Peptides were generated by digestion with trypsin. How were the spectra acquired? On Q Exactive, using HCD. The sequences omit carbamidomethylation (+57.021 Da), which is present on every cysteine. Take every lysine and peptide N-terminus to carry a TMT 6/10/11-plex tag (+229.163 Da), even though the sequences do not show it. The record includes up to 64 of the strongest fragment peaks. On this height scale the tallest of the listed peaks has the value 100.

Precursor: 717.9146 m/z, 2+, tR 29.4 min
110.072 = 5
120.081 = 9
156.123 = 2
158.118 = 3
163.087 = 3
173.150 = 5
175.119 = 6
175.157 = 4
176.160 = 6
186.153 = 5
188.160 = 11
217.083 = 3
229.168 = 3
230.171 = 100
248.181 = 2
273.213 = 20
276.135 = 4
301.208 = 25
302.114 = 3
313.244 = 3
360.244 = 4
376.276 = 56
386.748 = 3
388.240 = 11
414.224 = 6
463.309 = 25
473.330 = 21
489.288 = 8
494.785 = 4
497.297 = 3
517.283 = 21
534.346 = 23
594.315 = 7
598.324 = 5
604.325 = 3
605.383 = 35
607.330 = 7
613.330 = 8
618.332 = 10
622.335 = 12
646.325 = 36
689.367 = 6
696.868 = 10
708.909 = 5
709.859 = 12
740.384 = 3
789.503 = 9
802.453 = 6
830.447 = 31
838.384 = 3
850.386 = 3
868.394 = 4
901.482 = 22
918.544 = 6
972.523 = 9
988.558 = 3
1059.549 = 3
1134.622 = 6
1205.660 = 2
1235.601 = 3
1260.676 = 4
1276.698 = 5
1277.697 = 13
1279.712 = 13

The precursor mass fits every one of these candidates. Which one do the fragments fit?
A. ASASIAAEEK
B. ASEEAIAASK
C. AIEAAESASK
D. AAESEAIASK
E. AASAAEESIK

B

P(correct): 99%
Ion assignments:
| m/z | ion |
|---|---|
| 217.08 | int(SE) |
| 230.17 | tag ion |
| 273.21 | a1 |
| 301.21 | b1 |
| 360.24 | a2 |
| 376.28 | y1 |
| 388.24 | b2 |
| 463.31 | y2 |
| 489.29 | a3 |
| 517.28 | b3 |
| 534.35 | y3 |
| 605.38 | y4 |
| 618.33 | a4 |
| 646.33 | b4 |
| 708.91 | precursor-H2O(2+) |
| 789.50 | y6 |
| 802.45 | a6 |
| 830.45 | b6 |
| 901.48 | b7 |
| 918.54 | y7 |
| 972.52 | b8 |
| 1059.55 | b9 |
| 1134.62 | y9 |